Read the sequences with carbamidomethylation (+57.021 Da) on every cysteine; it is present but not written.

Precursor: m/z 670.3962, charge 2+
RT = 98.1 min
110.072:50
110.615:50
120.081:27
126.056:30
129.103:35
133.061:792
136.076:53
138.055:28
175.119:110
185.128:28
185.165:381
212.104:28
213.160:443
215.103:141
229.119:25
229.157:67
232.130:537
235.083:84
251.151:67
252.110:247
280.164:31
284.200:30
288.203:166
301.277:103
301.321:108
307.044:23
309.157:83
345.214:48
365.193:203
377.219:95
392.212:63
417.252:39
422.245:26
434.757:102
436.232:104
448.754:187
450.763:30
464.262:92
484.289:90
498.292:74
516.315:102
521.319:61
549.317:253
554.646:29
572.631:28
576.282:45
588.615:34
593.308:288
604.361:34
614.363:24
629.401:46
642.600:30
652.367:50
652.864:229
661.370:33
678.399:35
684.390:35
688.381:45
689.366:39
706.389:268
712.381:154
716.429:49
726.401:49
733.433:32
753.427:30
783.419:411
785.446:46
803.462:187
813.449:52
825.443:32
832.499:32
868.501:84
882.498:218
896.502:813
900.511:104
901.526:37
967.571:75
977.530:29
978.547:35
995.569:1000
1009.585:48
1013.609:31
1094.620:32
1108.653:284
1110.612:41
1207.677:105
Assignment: GLQHLYALVLVN (prob. 0.99)
Mods: none
Formula: C63H102N16O16
Monoisotopic mass: 1338.7660 Da
Backbone bonds with an ion: 8 of 11
Protein: Biglycan (BGN, P21810)
Residues: 112-123
Taxon: Homo sapiens
Measured neutral mass: 1338.778 Da
Peptide ends: one end was not made by the enzyme
Stretches of unproven order: G1-H4
Peak assignments: 110.072 = Imm-H; 133.061 = y1; 136.076 = Imm-Y; 185.128 = int. AL; 185.165 = int. LV-CO; 213.160 = int. LV; 215.103 = y2-NH3; 232.130 = y2; 251.151 = int. HL; 284.200 = int. ALV; 345.214 = y3; 392.212 = b7(2+); 436.232 = b4; 448.754 = b8(2+); 498.292 = b9(2+); 521.319 = a5; 549.317 = b5; 604.361 = b11(2+); 712.381 = b6; 783.419 = b7; 868.501 = a8; 896.502 = b8; 967.571 = a9; 978.547 = b9-NH3; 995.569 = b9; 1108.653 = b10

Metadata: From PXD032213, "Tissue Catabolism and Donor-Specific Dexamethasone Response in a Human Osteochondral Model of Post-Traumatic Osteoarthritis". Sampled organism(s): Homo sapiens. Pooled culture medium (50 µL) and cartilage tissue digested with trypsin; nanoLC (EASY-nLC 1000, PepMap C18 25 cm) coupled to Q Exactive HF-X, DDA, label-free top-3 peptide quantification in Proteome Discoverer. Sample conditions: material: articular cartilage; clinical group: normal (Collins grade 0-1); treatment: no treatment; time: 21 days culture; medium: low-glucose phenol red-free DMEM. enzyme=trypsin. Measured on Q Exactive HF-X (HCD).